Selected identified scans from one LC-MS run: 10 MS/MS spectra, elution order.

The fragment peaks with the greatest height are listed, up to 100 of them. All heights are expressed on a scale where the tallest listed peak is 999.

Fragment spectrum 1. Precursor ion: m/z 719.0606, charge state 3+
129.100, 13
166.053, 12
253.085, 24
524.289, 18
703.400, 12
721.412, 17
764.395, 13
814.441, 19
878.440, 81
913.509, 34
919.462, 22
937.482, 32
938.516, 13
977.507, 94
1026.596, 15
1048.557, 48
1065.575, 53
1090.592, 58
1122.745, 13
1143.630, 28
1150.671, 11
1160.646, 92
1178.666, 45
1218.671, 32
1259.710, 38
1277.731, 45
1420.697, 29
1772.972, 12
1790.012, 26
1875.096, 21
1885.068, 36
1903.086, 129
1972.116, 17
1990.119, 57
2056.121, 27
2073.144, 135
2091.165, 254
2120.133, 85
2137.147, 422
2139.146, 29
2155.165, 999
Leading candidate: QPRNPKTDKLVNERLISM(ox)
Certainty: 0.99
Monoisotopic mass: 2154.1579 Da | Intensity explained: 65% | Bond coverage: 9 of 17
Assigned peaks:
- y1, 166.05
- y2, 253.09
- y6, 764.40
- y7, 878.44
- y8, 977.51
- y9, 1090.59
- b6, 721.41
- b8, 937.48
- b9, 1065.58
- b10, 1178.67
- b11, 1277.73
- b15, 1790.01
- b16, 1903.09
- b17, 1990.12
- y7-CH4SO, 814.44
- y8-CH4SO, 913.51
- y9-CH4SO, 1026.60
- b6-H2O, 703.40
- b9-NH3, 1048.56
- b9-H2O++, 524.29
- b10-H2O, 1160.65
- b11-H2O, 1259.71
- b15-NH3, 1772.97
- b16-H2O, 1885.07
- b17-H2O, 1972.12
- a10, 1150.67
- a16, 1875.10
- parent, 2155.17

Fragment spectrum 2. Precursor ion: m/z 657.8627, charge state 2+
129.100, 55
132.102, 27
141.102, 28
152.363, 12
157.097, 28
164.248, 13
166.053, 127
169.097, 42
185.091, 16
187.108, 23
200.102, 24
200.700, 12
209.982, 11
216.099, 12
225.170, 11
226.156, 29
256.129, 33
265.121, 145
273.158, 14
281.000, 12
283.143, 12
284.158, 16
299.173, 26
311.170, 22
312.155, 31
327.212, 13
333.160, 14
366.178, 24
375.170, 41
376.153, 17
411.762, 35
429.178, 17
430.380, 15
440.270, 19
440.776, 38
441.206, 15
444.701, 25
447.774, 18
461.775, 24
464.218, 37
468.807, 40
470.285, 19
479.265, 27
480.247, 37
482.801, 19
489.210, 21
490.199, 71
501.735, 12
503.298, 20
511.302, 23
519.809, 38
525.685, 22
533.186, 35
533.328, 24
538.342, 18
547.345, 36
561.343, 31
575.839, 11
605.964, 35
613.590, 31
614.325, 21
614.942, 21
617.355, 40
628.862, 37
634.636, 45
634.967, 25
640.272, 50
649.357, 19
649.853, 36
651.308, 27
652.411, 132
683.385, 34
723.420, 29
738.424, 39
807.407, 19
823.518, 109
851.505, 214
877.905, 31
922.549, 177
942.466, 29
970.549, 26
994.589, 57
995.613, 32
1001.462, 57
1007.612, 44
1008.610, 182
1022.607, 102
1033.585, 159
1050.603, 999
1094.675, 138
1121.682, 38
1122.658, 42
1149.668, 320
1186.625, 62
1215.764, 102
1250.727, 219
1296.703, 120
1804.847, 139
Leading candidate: KPDRQLIAQVM(ox)
Certainty: 0.99
Monoisotopic mass: 1313.7126 Da | Intensity explained: 48% | Bond coverage: 7 of 10
Assigned peaks:
- y1, 166.05
- y2, 265.12
- y4, 464.22
- y10, 1186.63
- b2, 226.16
- b6, 738.42
- b7, 851.51
- b8, 922.55
- b8++, 461.78
- b9, 1050.60
- b10, 1149.67
- y3-H2O, 375.17
- y3-NH3, 376.15
- b4-H2O, 479.27
- b9-NH3, 1033.59
- a7, 823.52
- a9, 1022.61
- a10, 1121.68
- parent-NH3++, 649.36
- int AQ, 200.10
- int AQV, 299.17

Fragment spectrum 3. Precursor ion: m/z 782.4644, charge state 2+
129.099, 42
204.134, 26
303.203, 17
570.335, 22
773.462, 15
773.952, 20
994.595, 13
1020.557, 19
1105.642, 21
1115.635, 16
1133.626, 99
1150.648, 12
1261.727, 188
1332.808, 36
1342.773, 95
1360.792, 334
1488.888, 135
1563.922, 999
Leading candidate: KGRLDYLSSLKVKG
Certainty: 0.90
Monoisotopic mass: 1562.9144 Da | Intensity explained: 95% | Bond coverage: 6 of 13
Assigned peaks:
- y2, 204.13
- y3, 303.20
- y9, 994.60
- b5, 570.34
- b9, 1020.56
- b10, 1133.63
- b11, 1261.73
- b12, 1360.79
- b13, 1488.89
- b12-H2O, 1342.77
- a10, 1105.64
- parent-H2O++, 773.46
- parent-NH3++, 773.95
- parent, 1563.92

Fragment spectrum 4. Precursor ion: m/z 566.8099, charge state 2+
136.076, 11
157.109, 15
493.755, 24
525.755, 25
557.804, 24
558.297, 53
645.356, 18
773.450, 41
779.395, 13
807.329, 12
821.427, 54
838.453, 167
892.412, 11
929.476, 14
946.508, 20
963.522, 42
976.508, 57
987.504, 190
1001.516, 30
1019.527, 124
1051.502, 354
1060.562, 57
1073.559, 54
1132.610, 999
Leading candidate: RPAERLDYL
Certainty: 0.90
Monoisotopic mass: 1131.6037 Da | Intensity explained: 58% | Bond coverage: 3 of 8
Assigned peaks:
- y8, 976.51
- b7, 838.45
- b8, 1001.52
- b7-NH3, 821.43
- parent-H2O++, 557.80
- parent-NH3++, 558.30
- parent, 1132.61
- immonium Y, 136.08

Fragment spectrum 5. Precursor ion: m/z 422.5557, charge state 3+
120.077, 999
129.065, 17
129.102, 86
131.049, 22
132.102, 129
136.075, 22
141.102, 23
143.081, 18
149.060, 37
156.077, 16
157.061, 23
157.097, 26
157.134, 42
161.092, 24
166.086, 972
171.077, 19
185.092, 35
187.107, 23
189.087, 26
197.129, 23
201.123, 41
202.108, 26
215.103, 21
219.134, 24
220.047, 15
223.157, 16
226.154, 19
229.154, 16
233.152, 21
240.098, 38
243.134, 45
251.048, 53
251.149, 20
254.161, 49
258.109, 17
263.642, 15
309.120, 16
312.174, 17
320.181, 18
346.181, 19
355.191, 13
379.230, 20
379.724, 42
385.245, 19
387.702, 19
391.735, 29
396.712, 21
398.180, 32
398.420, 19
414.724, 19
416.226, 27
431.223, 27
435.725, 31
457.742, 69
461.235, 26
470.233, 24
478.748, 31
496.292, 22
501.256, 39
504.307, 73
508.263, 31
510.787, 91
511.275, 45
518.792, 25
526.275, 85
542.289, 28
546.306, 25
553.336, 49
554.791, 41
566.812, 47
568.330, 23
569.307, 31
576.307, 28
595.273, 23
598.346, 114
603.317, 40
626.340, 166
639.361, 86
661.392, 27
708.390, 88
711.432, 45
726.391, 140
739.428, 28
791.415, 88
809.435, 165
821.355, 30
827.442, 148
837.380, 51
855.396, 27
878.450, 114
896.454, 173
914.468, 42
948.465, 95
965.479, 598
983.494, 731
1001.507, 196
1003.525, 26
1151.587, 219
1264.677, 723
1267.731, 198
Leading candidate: KPYHLSTSSVF
Certainty: 0.99
Monoisotopic mass: 1264.6452 Da | Intensity explained: 36% | Bond coverage: 8 of 10
Assigned peaks:
- y1, 166.09
- b2, 226.15
- b4, 526.28
- b4++, 263.64
- b5, 639.36
- b5++, 320.18
- b6, 726.39
- b7, 827.44
- b8, 914.47
- b8++, 457.74
- b9, 1001.51
- b9++, 501.26
- b4-H2O, 508.26
- b6-H2O, 708.39
- b6-NH3++, 355.19
- b7-H2O, 809.44
- b8-H2O, 896.45
- b9-H2O, 983.49
- int PYH, 398.18
- immonium Y, 136.08

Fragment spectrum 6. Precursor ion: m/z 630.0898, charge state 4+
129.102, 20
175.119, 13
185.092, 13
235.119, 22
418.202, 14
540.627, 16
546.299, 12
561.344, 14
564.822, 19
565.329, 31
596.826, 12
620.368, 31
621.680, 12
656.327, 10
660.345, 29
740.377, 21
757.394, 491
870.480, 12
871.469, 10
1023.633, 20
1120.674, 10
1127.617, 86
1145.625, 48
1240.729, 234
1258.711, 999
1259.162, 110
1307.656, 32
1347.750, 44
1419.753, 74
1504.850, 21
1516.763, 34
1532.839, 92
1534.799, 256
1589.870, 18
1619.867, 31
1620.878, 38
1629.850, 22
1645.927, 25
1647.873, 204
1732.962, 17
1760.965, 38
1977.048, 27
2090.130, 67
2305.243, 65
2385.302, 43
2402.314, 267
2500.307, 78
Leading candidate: DPSKLDSGKELHINLIPNKQDR
Certainty: 0.99
Monoisotopic mass: 2516.3347 Da | Intensity explained: 48% | Bond coverage: 15 of 21
Assigned peaks:
- y1, 175.12
- y3, 418.20
- y4, 546.30
- y5, 660.35
- y6, 757.39
- y7, 870.48
- y11, 1347.75
- y13, 1589.87
- y17, 1977.05
- y18, 2090.13
- y20, 2305.24
- y21, 2402.31
- b6, 656.33
- b12, 1307.66
- b14, 1534.80
- b15, 1647.87
- b16, 1760.97
- y6-NH3, 740.38
- y21-NH3, 2385.30
- b14-H2O, 1516.76
- b15-H2O, 1629.85
- a2, 185.09
- a15, 1619.87
- a16, 1732.96
- a15 iso1, 1620.88

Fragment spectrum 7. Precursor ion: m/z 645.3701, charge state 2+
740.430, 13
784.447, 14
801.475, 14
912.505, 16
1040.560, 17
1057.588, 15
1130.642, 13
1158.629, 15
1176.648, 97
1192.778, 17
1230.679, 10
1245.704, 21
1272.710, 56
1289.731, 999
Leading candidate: RVRFLEQQTL
Certainty: 0.90
Monoisotopic mass: 1288.7252 Da | Intensity explained: 84% | Bond coverage: 3 of 9
Assigned peaks:
- b6, 801.48
- b8, 1057.59
- b9, 1158.63
- b6-NH3, 784.45
- b7-NH3, 912.51
- b8-NH3, 1040.56
- a9, 1130.64
- parent, 1289.73

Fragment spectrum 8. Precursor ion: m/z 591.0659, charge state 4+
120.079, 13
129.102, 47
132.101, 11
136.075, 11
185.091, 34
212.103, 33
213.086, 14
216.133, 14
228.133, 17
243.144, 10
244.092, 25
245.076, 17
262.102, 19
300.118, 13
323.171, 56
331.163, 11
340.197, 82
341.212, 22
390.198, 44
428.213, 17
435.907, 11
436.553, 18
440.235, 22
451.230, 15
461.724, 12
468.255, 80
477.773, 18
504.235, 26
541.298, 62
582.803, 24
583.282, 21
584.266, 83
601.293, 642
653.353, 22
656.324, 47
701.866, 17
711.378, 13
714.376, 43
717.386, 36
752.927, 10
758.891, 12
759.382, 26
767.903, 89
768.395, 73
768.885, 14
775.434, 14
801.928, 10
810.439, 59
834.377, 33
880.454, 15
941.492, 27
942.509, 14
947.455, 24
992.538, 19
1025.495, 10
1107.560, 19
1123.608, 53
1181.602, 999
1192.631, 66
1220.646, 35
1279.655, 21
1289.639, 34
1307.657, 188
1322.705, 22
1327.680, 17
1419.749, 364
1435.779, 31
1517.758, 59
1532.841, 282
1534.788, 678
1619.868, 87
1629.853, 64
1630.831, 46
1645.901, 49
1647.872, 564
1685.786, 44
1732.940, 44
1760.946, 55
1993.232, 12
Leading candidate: DPSKLDSGKELHINLIPNKQD
Certainty: 0.99
Monoisotopic mass: 2360.2336 Da | Intensity explained: 58% | Bond coverage: 15 of 20
Assigned peaks:
- y2, 262.10
- y3, 390.20
- y4, 504.24
- y5, 601.29
- y6, 714.38
- y8, 941.49
- y12++, 717.39
- y20++, 1123.61
- b2, 213.09
- b3, 300.12
- b4, 428.21
- b5, 541.30
- b6, 656.32
- b12, 1307.66
- b12+++, 436.55
- b14, 1534.79
- b14++, 767.90
- b15, 1647.87
- b16, 1760.95
- y2-H2O, 244.09
- y2-NH3, 245.08
- y5-H2O, 583.28
- y5-NH3, 584.27
- y7-NH3, 810.44
- b12-H2O, 1289.64
- b13-H2O++, 701.87
- b14-NH3, 1517.76
- b14-H2O++, 758.89
- b14-NH3++, 759.38
- b15-H2O, 1629.85
- b15-NH3, 1630.83
- a2, 185.09
- a12, 1279.66
- a15, 1619.87
- int PN, 212.10
- int SK, 216.13
- int IN, 228.13
- int NK, 243.14
- int PNK, 340.20
- int PNKQ, 468.26

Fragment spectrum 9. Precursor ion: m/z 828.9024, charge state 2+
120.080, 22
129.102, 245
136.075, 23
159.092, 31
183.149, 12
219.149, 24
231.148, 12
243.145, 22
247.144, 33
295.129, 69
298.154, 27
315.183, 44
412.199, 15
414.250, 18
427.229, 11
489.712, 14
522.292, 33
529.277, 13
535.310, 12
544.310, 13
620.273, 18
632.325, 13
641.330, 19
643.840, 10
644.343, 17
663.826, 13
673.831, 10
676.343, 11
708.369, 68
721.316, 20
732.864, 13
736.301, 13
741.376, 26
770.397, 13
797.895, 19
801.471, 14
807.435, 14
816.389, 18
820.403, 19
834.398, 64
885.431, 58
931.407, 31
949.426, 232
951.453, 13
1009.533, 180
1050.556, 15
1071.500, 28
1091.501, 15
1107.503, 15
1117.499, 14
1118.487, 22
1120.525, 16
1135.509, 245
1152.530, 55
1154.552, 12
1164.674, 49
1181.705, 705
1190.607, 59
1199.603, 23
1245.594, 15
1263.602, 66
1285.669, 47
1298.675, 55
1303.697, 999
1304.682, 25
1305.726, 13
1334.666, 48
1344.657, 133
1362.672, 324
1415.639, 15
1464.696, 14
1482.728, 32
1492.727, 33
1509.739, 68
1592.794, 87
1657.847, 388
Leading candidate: KNTM(ox)ETIDWKVFE
Certainty: 0.99
Monoisotopic mass: 1655.7865 Da | Intensity explained: 32% | Bond coverage: 9 of 12
Assigned peaks:
- y2, 295.13
- y4, 522.29
- y5, 708.37
- y6++, 412.20
- b2, 243.15
- b5, 620.27
- b6, 721.32
- b7, 834.40
- b8, 949.43
- b9, 1135.51
- b10, 1263.60
- b11, 1362.67
- b12, 1509.74
- y12-CH4SO, 1464.70
- b4-CH4SO, 427.23
- b7-H2O, 816.39
- b8-CH4SO, 885.43
- b9-H2O, 1117.50
- b9-NH3, 1118.49
- b10-CH4SO, 1199.60
- b10-H2O, 1245.59
- b11-CH4SO, 1298.68
- b11-H2O, 1344.66
- int WKV, 414.25
- int DWKV, 529.28
- immonium F, 120.08
- immonium W, 159.09

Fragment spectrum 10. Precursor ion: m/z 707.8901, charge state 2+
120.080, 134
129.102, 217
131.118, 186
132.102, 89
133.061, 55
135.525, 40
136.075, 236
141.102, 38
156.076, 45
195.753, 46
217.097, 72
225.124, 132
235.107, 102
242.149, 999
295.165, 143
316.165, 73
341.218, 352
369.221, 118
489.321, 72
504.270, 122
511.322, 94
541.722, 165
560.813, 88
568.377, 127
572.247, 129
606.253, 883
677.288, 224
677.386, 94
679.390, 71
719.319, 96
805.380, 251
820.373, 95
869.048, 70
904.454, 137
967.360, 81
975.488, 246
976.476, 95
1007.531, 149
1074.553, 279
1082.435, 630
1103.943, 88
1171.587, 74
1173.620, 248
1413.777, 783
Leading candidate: LQVVAVKAPGFGDN
Certainty: 0.99
Monoisotopic mass: 1413.7616 Da | Intensity explained: 48% | Bond coverage: 8 of 13
Assigned peaks:
- y1, 133.06
- y6, 606.25
- y7, 677.29
- y8, 805.38
- y9, 904.45
- y10, 975.49
- y11, 1074.55
- y12, 1173.62
- b2, 242.15
- b3, 341.22
- b5, 511.32
- b2-NH3, 225.12
- immonium F, 120.08

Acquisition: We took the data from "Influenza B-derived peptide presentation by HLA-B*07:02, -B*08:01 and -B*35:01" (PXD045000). Organism: Homo sapiens. Conditions of this sample: strain: C1R.B*07:02; material: B-lymphoblastoid cells; genotype: transfected with HLA-B*07:02; treatment: uninfected; extract: HLA class I peptides immunopurified with W6/32 antibody; fraction: pool 8. Protease: none. Acquisition was done on Q Exactive.